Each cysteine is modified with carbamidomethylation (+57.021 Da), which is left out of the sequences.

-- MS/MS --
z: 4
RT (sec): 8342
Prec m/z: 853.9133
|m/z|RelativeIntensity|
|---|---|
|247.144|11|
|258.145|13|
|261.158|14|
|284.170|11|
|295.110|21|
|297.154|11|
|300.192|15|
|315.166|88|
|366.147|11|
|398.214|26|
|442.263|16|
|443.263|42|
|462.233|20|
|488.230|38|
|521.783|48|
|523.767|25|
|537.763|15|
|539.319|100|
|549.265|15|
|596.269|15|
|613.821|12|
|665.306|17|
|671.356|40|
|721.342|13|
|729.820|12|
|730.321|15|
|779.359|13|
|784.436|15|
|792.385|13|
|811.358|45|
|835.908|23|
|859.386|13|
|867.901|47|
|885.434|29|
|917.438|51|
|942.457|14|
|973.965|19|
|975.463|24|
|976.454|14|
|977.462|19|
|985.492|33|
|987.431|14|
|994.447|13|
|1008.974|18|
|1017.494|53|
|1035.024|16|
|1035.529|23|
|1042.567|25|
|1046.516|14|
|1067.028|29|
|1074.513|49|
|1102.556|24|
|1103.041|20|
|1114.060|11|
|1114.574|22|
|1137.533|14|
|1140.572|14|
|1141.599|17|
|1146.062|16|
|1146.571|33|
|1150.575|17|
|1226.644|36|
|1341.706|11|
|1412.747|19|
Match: SQVFSTAADSQSAVSIVIYEGERPMVM(ox)DNHK (prob. 60%) / SQVFSTAADSQSAVSIVIYEGERPM(ox)VMDNHK (prob. 40%)
Peak identities under the best match: y2 = 284.17; y3 = 398.21; y8 = 987.43; y11²⁺ = 665.31; y12²⁺ = 729.82; y13²⁺ = 811.36; y14²⁺ = 867.90; y15²⁺ = 917.44; y16²⁺ = 973.97; y17²⁺ = 1017.49; y18²⁺ = 1067.03; y19²⁺ = 1102.56; y20²⁺ = 1146.06; b3 = 315.17; b4 = 462.23; b5 = 549.27; b7 = 721.34; b8 = 792.39; b10 = 994.45; y13-CH4SO²⁺ = 779.36; y14-NH3²⁺ = 859.39; y15-CH4SO²⁺ = 885.43; y17-CH4SO²⁺ = 985.49; y17-NH3²⁺ = 1008.97; y18-CH4SO²⁺ = 1035.02; y20-CH4SO²⁺ = 1114.06; y20-NH3²⁺ = 1137.53; b3-H2O = 297.15; internal SAV = 258.15; internal VSI = 300.19; y12²⁺+i = 730.32; y18-CH4SO²⁺+i = 1035.53; y20²⁺+i = 1146.57

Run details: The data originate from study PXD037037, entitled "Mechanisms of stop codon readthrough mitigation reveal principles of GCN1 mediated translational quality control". The study covers Caenorhabditis elegans and Homo sapiens. enzyme=trypsin. MS2 spectra: HCD, acquired on Q Exactive HF.